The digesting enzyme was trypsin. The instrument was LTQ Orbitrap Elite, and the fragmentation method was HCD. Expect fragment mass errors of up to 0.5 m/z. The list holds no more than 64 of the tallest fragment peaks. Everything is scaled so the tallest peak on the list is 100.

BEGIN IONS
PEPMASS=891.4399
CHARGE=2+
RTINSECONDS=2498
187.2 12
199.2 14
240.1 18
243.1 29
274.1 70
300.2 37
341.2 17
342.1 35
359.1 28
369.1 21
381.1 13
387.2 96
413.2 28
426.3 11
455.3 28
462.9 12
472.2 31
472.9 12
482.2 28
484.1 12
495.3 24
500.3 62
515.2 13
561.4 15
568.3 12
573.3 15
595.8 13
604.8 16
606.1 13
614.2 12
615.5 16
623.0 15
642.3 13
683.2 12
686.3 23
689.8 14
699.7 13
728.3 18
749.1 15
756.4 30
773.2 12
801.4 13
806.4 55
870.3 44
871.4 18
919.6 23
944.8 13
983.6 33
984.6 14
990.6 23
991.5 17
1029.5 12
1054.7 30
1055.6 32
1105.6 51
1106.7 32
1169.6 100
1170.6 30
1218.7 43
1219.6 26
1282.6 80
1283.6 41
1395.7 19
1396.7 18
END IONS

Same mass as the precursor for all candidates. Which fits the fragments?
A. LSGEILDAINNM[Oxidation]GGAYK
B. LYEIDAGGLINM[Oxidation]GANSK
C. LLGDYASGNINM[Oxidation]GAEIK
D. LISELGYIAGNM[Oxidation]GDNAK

LSGEILDAINNM[Oxidation]GGAYK, listed as A.

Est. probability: 0.99
Fragment annotation:
mz,ion
381.1,y3
495.3,y5
642.3,y6
756.4,y7
870.3,y8
983.6,y9
1054.7,y10
1169.6,y11
1282.6,y12
1395.7,y13
387.2,b4
500.3,b5
728.3,b7
240.1,b3-H2O
369.1,b4-H2O
871.4,y8 isotope
984.6,y9 isotope
1170.6,y11 isotope
1283.6,y12 isotope
1396.7,y13 isotope